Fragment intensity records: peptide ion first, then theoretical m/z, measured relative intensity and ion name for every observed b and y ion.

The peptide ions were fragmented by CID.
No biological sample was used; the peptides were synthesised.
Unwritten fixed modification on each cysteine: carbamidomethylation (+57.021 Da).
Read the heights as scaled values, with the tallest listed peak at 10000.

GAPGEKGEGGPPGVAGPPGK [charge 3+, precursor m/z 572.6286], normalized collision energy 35
BEGIN PEAKS
    204.134, 177 y2
    226.119, 147 b3
    228.134, 16 y5(2+)
    283.140, 99 b4
    299.153, 24 b7(2+)
    301.187, 336 y3
    363.674, 23 b8(2+)
    390.224, 325 y9(2+)
    392.185, 3 b9(2+)
    398.240, 2138 y4
    412.183, 741 b5
    420.696, 407 b10(2+)
    438.751, 10000 y10(2+)
    455.261, 4168 y5
    467.261, 594 y11(2+)
    469.222, 2606 b11(2+)
    495.772, 943 y12(2+)
    517.749, 558 b12(2+)
    526.298, 3586 y6
    540.278, 221 b6
    546.259, 958 b13(2+)
    588.804, 284 y14(2+)
    595.794, 2384 b14(2+)
    597.299, 71 b7
    625.367, 675 y7
    631.312, 4897 b15(2+)
    652.852, 326 y15(2+)
    659.823, 3131 b16(2+)
    682.388, 589 y8
    708.349, 560 b17(2+)
    717.373, 521 y16(2+)
    726.342, 642 b8
    745.884, 1831 y17(2+)
    756.876, 206 b18(2+)
    779.441, 3873 y9
    783.363, 370 b9
    785.386, 370 b19(2+)
    794.410, 7411 y18(2+)
    840.385, 3678 b10
    876.494, 388 y10
    933.515, 59 y11
    937.437, 94 b11
    990.537, 41 y12
    1091.512, 78 b13
    1176.601, 4 y14
    1190.580, 22 b14
    1261.617, 5 b15
    1318.639, 11 b16
END PEAKS

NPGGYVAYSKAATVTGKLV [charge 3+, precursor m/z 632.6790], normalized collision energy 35
BEGIN PEAKS
    212.103, 466 b2
    231.170, 557 y2
    259.171, 51 y5(2+)
    269.124, 238 b3
    308.705, 160 y6(2+)
    326.146, 343 b4
    359.229, 343 y7(2+)
    359.265, 343 y3
    394.747, 193 y8(2+)
    416.287, 1564 y4
    430.266, 218 y9(2+)
    489.209, 664 b5
    494.314, 388 y10(2+)
    517.334, 3728 y5
    519.256, 791 b10(2+)
    537.830, 983 y11(2+)
    554.775, 837 b11(2+)
    588.278, 4272 b6
    590.293, 1499 b12(2+)
    616.403, 2507 y6
    619.361, 1268 y12(2+)
    640.817, 184 b13(2+)
    654.880, 1537 y13(2+)
    659.315, 723 b7
    690.351, 857 b14(2+)
    704.414, 2092 y14(2+)
    717.451, 2223 y7
    740.875, 778 b15(2+)
    769.386, 348 b16(2+)
    785.946, 2196 y15(2+)
    788.488, 1190 y8
    814.456, 7567 y16(2+)
    822.378, 825 b8
    833.433, 2160 b17(2+)
    842.967, 10000 y17(2+)
    859.525, 847 y9
    889.975, 3277 b18(2+)
    891.493, 1676 y18(2+)
    909.410, 428 b9
    987.620, 117 y10
    1037.505, 184 b10
    1074.652, 101 y11
    1108.542, 111 b11
    1179.579, 249 b12
    1237.715, 16 y12
    1280.627, 71 b13
    1308.752, 22 y13
    1379.695, 189 b14
    1407.821, 5 y14
    1480.743, 24 b15
END PEAKS

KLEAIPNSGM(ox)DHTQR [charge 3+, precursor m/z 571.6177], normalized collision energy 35
BEGIN PEAKS
    175.119, 848 y1
    186.118, 57 b3(2+)
    242.186, 815 b2
    271.146, 781 y4(2+)
    278.179, 265 b5(2+)
    303.178, 884 y2
    328.659, 265 y5(2+)
    371.229, 781 b3
    402.177, 469 y6(2+)
    404.225, 1764 y3
    427.243, 907 b8(2+)
    430.688, 501 y7(2+)
    442.266, 1329 b4
    474.204, 1370 y8(2+)
    529.271, 1228 b10(2+)
    531.225, 916 y9(2+)
    541.284, 3350 y4
    555.350, 6167 b5
    579.751, 7559 y10(2+)
    636.294, 2607 y11(2+)
    652.403, 563 b6
    655.314, 883 b12(2+)
    656.311, 1589 y5
    671.812, 2629 y12(2+)
    705.838, 591 b13(2+)
    736.333, 2996 y13(2+)
    766.446, 790 b7
    769.867, 752 b14(2+)
    792.875, 10000 y14(2+)
    803.346, 451 y6
    853.478, 250 b8
    860.368, 641 y7
    910.499, 323 b9
    947.400, 741 y8
    1057.535, 78 b10
    1061.443, 249 y9
    1158.496, 2150 y10
    1172.562, 189 b11
    1271.580, 12 y11
    1309.620, 8 b12
    1342.617, 23 y12
    1410.668, 23 b13
END PEAKS

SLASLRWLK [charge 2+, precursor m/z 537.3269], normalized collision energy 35
BEGIN PEAKS
    201.123, 2473 b2
    260.197, 597 y2
    272.160, 1109 b3
    358.234, 10 y5(2+)
    359.193, 429 b4
    401.750, 1532 y6(2+)
    407.732, 156 b7(2+)
    437.269, 8018 y7(2+)
    446.276, 1221 y3
    464.274, 595 b8(2+)
    472.277, 243 b5
    493.811, 2054 y8(2+)
    602.377, 2294 y4
    628.378, 1770 b6
    715.461, 2322 y5
    802.493, 5586 y6
    814.457, 2322 b7
    873.531, 10000 y7
    927.541, 8237 b8
END PEAKS

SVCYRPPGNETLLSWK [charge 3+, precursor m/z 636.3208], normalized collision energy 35
BEGIN PEAKS
    187.108, 138 b2
    267.158, 11 y4(2+)
    333.192, 36 y2
    333.655, 36 b5(2+)
    347.138, 255 b3
    374.224, 26 y6(2+)
    382.181, 25 b6(2+)
    420.224, 54 y3
    430.708, 25 b7(2+)
    459.219, 13 b8(2+)
    495.766, 25 y8(2+)
    510.202, 47 b4
    516.240, 59 b9(2+)
    524.277, 42 y9(2+)
    533.308, 92 y4
    580.761, 129 b10(2+)
    621.330, 436 y11(2+)
    631.285, 35 b11(2+)
    646.392, 71 y5
    666.303, 181 b5
    687.827, 86 b12(2+)
    699.380, 306 y12(2+)
    744.369, 74 b13(2+)
    747.440, 110 y6
    763.356, 18 b6
    780.912, 2803 y13(2+)
    787.885, 58 b14(2+)
    860.927, 10000 y14(2+)
    876.483, 15 y7
    880.925, 36 b15(2+)
    910.462, 8 y15(2+)
    917.430, 48 b8
    990.525, 12 y8
    1031.473, 10 b9
    1047.547, 26 y9
    1144.600, 24 y10
    1160.515, 10 b10
    1241.652, 8 y11
    1374.647, 2 b12
    1574.763, 3 b14
END PEAKS

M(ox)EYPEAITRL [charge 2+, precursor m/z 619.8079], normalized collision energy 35
BEGIN PEAKS
    277.085, 1637 b2
    287.190, 22 y5(2+)
    288.203, 313 y2
    351.711, 5 y6(2+)
    389.251, 2363 y3
    400.237, 446 y7(2+)
    440.149, 6313 b3
    481.769, 1036 y8(2+)
    502.335, 811 y4
    537.201, 111 b4
    546.290, 26 y9(2+)
    554.261, 2012 b9(2+)
    573.372, 758 y5
    666.244, 197 b5
    702.414, 284 y6
    737.281, 401 b6
    799.467, 10000 y7
    850.365, 1443 b7
    951.413, 150 b8
    962.531, 1969 y8
    1091.573, 100 y9
    1107.514, 12 b9
END PEAKS